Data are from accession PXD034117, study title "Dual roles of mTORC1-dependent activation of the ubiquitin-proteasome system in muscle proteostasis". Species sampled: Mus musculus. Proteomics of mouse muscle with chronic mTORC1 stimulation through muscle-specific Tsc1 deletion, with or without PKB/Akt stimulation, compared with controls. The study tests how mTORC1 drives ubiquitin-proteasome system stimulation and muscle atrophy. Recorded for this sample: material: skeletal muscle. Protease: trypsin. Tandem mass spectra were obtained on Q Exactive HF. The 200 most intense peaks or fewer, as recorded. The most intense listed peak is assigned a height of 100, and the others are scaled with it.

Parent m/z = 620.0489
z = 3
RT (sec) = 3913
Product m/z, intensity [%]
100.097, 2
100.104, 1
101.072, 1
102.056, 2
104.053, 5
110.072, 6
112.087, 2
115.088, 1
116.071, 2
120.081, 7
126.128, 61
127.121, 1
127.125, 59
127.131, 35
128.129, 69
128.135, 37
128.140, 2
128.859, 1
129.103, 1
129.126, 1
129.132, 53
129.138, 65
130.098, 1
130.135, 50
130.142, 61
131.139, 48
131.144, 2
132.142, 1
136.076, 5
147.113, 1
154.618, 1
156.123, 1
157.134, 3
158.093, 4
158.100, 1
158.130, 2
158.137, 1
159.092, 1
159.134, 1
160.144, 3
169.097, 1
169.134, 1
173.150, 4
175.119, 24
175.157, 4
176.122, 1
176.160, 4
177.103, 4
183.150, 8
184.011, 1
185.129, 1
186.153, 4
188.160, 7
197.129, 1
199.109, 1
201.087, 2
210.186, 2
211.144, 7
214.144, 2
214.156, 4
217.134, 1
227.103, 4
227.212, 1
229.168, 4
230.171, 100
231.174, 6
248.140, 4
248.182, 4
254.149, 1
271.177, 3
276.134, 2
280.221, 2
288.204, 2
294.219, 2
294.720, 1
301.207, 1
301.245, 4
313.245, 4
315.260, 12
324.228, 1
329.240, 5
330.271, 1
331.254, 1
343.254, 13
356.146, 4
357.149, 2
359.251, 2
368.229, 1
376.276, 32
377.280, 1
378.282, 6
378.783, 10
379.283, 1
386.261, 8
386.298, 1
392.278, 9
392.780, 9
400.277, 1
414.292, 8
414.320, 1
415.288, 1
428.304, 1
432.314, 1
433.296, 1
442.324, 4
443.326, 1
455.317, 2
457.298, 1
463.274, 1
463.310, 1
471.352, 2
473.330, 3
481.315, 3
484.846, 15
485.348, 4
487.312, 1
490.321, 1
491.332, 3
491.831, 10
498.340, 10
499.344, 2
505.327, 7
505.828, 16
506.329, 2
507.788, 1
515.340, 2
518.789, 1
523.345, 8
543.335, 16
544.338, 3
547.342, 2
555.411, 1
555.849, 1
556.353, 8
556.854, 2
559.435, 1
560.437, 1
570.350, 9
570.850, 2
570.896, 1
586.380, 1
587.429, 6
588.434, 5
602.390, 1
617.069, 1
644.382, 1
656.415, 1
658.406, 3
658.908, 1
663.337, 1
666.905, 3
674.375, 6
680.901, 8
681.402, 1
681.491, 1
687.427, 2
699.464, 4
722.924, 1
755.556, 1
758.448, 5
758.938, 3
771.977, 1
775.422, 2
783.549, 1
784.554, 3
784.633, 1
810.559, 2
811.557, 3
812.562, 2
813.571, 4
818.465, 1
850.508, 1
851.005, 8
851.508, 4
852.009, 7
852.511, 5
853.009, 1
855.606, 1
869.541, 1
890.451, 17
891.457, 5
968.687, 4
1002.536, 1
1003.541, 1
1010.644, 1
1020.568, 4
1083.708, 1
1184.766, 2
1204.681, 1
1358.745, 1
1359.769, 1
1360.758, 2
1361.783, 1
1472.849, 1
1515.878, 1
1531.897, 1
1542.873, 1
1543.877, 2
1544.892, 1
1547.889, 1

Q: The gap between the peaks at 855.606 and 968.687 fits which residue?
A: Difference 113.081, in line with leucine or isoleucine (L/I) (residue mass 113.084).

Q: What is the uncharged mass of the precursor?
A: 1857.125 Da, which is the difference m/z − 1.00728 multiplied by 3.

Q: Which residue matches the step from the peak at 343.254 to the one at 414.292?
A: The observed gap, 71.038, agrees with the residue mass of alanine (A), 71.037.

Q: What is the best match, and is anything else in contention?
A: [+229.1629]-IAEMTDIK[+229.1629]PILR
Est. probability: 99%
Other candidates: none

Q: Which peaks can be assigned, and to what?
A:
* 102.056 = imm. E
* 104.053 = imm. M
* 112.087 = imm. R-17
* 126.128 = tag reporter
* 127.121 = tag reporter
* 127.125 = tag reporter
* 127.131 = tag reporter
* 128.129 = tag reporter
* 128.135 = tag reporter
* 128.140 = tag reporter
* 129.126 = tag reporter
* 129.132 = tag reporter
* 129.138 = tag reporter
* 130.135 = tag reporter
* 130.142 = tag reporter
* 131.139 = tag reporter
* 131.144 = tag reporter
* 132.142 = tag reporter isotope
* 158.093 = y1-17
* 175.119 = y1
* 176.122 = y1 isotope
* 230.171 = tag ion
* 231.174 = tag ion isotope
* 271.177 = y2-17
* 288.204 = y2
* 315.260 = a1
* 324.228 = int PIL
* 343.254 = b1
* 386.298 = a2
* 414.292 = b2
* 428.304 = y5^2+
* 481.315 = y4-17
* 484.846 = y6^2+
* 485.348 = y6^2+ isotope
* 498.340 = y4
* 499.344 = y4 isotope
* 515.340 = a3
* 543.335 = b3
* 544.338 = b3 isotope
* 586.380 = int DIK[+229.1629]
* 658.406 = y9^2+
* 658.908 = y9^2+ isotope
* 674.375 = b4
* 680.901 = b8^2+
* 681.402 = b8^2+ isotope
* 681.491 = int IK[+229.1629]PI
* 687.427 = int TDIK[+229.1629]
* 722.924 = y10^2+
* 758.448 = y11^2+
* 775.422 = b5
* 855.606 = y5
* 890.451 = b6
* 891.457 = b6 isotope
* 968.687 = y6
* 1003.541 = b7
* 1083.708 = y7
* 1184.766 = y8
* 1515.878 = y11

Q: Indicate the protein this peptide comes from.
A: Presequence protease, mitochondrial (Pitrm1, Q8K411), residues 752 to 763.

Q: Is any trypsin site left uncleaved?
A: Zero missed sites.